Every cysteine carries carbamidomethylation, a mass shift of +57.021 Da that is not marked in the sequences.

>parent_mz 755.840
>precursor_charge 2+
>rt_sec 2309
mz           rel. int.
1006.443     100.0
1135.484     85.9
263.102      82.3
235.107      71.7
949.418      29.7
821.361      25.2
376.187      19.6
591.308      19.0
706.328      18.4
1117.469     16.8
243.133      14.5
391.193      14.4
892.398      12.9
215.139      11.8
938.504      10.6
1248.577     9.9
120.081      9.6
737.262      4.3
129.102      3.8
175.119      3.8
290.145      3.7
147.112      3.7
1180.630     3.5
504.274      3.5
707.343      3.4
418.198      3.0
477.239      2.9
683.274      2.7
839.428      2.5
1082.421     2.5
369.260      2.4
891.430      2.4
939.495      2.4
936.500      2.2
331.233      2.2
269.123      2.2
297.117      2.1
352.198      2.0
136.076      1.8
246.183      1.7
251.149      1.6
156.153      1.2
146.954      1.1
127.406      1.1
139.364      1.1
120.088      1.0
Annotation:
- 290.145: y2 +RD
- 391.193: y3 +T
- 504.274: y4 +I
- 591.308: y5 +S
- 706.328: y6 +D
- 821.361: y7 +D
- 892.398: y8 +A
- 949.418: y9 +G
- 1006.443: y10 +G
- 1135.484: y11 +E
- 1248.577: y12 +I
- 263.102: b2 +DF
- 376.187: b3 +I
- 1117.469: y11-H2O
- 235.107: a2
- 215.139: internal IT
- 243.133: internal IE
- 120.081: Imm-F
Hits: {"DFIEGGADDSITRD": "90%"}
Calculated monoisotopic mass: 1509.6583 Da
Intensity explained: 88%
Cleavages seen: 11 of 13
Source protein: 2-Hydroxyacid oxidase 2 (HAO2, Q9NYQ3)
Position in protein: 23-36
Taxon: Homo sapiens
Order not shown by the fragments: D1-F2, R13-D14

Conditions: Organism: Homo sapiens. The data were collected using HCD fragmentation.